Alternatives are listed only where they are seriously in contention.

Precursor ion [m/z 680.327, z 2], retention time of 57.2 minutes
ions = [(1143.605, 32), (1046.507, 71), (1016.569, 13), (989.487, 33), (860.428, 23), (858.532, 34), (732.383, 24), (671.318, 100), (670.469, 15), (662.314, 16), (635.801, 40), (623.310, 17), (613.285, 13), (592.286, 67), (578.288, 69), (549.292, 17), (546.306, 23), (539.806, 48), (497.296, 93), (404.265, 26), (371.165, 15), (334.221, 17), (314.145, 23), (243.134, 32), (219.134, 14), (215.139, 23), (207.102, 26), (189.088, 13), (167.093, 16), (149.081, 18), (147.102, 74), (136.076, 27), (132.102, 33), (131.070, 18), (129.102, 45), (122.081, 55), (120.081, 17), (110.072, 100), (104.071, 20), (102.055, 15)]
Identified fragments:
314.145 y3
371.165 y4
546.306 b4
732.383 b5
989.487 b7
1046.507 b8
592.286 b9 2+
635.801 b10 2+
671.318 parent-H2O 2+
102.055 imm E
110.072 imm H
120.081 imm F
Best hit: REFLWQEGHSA - high
PTMs: none; Formula: C61H86N18O18; Share of listed intensity explained: 38%; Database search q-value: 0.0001; Protein: Bifunctional glutamate/proline--tRNA ligase (EPRS1, P07814); Protein positions: 1165-1175

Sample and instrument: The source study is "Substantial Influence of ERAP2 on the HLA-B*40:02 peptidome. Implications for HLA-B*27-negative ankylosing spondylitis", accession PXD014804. The biological material was derived from Homo sapiens. Keep in mind that nobody digested this sample with a protease before measuring it. For these measurements the instrument was Q Exactive and fragmentation was done by HCD.